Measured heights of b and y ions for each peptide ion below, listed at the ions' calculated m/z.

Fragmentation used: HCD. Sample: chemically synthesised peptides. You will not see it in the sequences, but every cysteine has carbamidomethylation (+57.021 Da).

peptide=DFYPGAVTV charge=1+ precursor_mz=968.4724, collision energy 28
mass_to_charge=219.134 I=2.4 label=y2
mass_to_charge=263.103 I=8.4 label=b2
mass_to_charge=426.166 I=6.3 label=b3
mass_to_charge=543.314 I=100.0 label=y6
mass_to_charge=651.277 I=19.3 label=b6
mass_to_charge=706.377 I=8.2 label=y7
mass_to_charge=750.346 I=10.8 label=b7
mass_to_charge=851.393 I=3.1 label=b8

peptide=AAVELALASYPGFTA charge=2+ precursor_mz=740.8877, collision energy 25
mass_to_charge=191.103 I=36.9 label=y2
mass_to_charge=242.150 I=7.8 label=b3
mass_to_charge=338.171 I=3.3 label=y3
mass_to_charge=371.193 I=8.2 label=b4
mass_to_charge=484.277 I=18.2 label=b5
mass_to_charge=492.245 I=100.0 label=y5
mass_to_charge=555.314 I=38.5 label=b6
mass_to_charge=655.309 I=16.4 label=y6
mass_to_charge=668.398 I=26.6 label=b7
mass_to_charge=739.435 I=20.3 label=b8
mass_to_charge=742.341 I=7.1 label=y7
mass_to_charge=813.378 I=13.5 label=y8
mass_to_charge=826.467 I=6.1 label=b9
mass_to_charge=926.462 I=6.7 label=y9
mass_to_charge=989.530 I=3.3 label=b10

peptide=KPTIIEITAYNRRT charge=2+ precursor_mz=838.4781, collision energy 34
mass_to_charge=226.155 I=88.1 label=b2
mass_to_charge=440.287 I=36.0 label=b4
mass_to_charge=682.413 I=31.4 label=b6
mass_to_charge=725.904 I=34.1 label=y12++
mass_to_charge=774.431 I=100.0 label=y13++
mass_to_charge=778.949 I=38.2 label=b13++
mass_to_charge=994.543 I=24.7 label=y8
mass_to_charge=1123.585 I=31.4 label=y9
mass_to_charge=1236.670 I=39.6 label=y10
mass_to_charge=1450.801 I=23.7 label=y12

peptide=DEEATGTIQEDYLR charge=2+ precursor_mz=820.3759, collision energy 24
mass_to_charge=175.119 I=12.6 label=y1
mass_to_charge=245.077 I=58.9 label=b2
mass_to_charge=288.203 I=10.8 label=y2
mass_to_charge=374.119 I=72.0 label=b3
mass_to_charge=445.157 I=53.7 label=b4
mass_to_charge=451.266 I=14.8 label=y3
mass_to_charge=468.743 I=0.6 label=y7++
mass_to_charge=519.267 I=1.1 label=y8++
mass_to_charge=546.204 I=33.4 label=b5
mass_to_charge=547.777 I=1.4 label=y9++
mass_to_charge=566.293 I=17.2 label=y4
mass_to_charge=598.301 I=15.1 label=y10++
mass_to_charge=603.226 I=7.2 label=b6
mass_to_charge=633.820 I=13.4 label=y11++
mass_to_charge=695.336 I=30.1 label=y5
mass_to_charge=698.341 I=15.6 label=y12++
mass_to_charge=704.273 I=14.3 label=b7
mass_to_charge=762.862 I=0.8 label=y13++
mass_to_charge=817.357 I=7.1 label=b8
mass_to_charge=823.394 I=77.7 label=y6
mass_to_charge=936.479 I=44.4 label=y7
mass_to_charge=945.416 I=2.6 label=b9
mass_to_charge=1037.526 I=28.7 label=y8
mass_to_charge=1074.459 I=2.1 label=b10
mass_to_charge=1094.548 I=100.0 label=y9
mass_to_charge=1189.485 I=1.0 label=b11
mass_to_charge=1195.595 I=73.1 label=y10
mass_to_charge=1266.632 I=27.7 label=y11
mass_to_charge=1352.549 I=1.2 label=b12
mass_to_charge=1395.675 I=5.6 label=y12
mass_to_charge=1465.633 I=1.0 label=b13

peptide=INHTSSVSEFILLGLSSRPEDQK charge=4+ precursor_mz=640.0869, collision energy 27
mass_to_charge=147.113 I=8.5 label=y1
mass_to_charge=275.171 I=14.9 label=y2
mass_to_charge=473.733 I=6.1 label=y8++
mass_to_charge=478.228 I=11.4 label=b9++
mass_to_charge=485.944 I=4.7 label=y13+++
mass_to_charge=530.275 I=10.8 label=y9++
mass_to_charge=551.762 I=15.9 label=b10++
mass_to_charge=558.786 I=79.6 label=y10++
mass_to_charge=608.304 I=16.0 label=b11++
mass_to_charge=615.328 I=76.2 label=y11++
mass_to_charge=640.014 I=56.6 label=y17+++
mass_to_charge=664.846 I=8.3 label=b12++
mass_to_charge=671.870 I=100.0 label=y12++
mass_to_charge=728.412 I=25.9 label=y13++
mass_to_charge=739.373 I=8.8 label=b7
mass_to_charge=801.946 I=20.1 label=y14++
mass_to_charge=859.427 I=40.2 label=y7
mass_to_charge=866.467 I=7.7 label=y15++
mass_to_charge=909.983 I=8.7 label=y16++
mass_to_charge=955.448 I=21.4 label=b9
mass_to_charge=1102.516 I=31.6 label=b10
mass_to_charge=1215.600 I=8.0 label=b11

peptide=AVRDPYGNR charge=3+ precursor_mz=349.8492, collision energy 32
mass_to_charge=164.111 I=2.3 label=b3++
mass_to_charge=171.113 I=5.1 label=b2
mass_to_charge=175.119 I=37.9 label=y1
mass_to_charge=221.624 I=15.8 label=b4++
mass_to_charge=270.150 I=3.2 label=b5++
mass_to_charge=289.162 I=5.8 label=y2
mass_to_charge=303.653 I=2.2 label=y5++
mass_to_charge=327.214 I=11.4 label=b3
mass_to_charge=346.183 I=100.0 label=y3
mass_to_charge=439.217 I=15.1 label=y7++
mass_to_charge=442.241 I=52.3 label=b4
mass_to_charge=488.752 I=12.9 label=y8++
mass_to_charge=509.247 I=27.9 label=y4
mass_to_charge=539.294 I=23.0 label=b5
mass_to_charge=606.299 I=22.8 label=y5
mass_to_charge=721.326 I=2.9 label=y6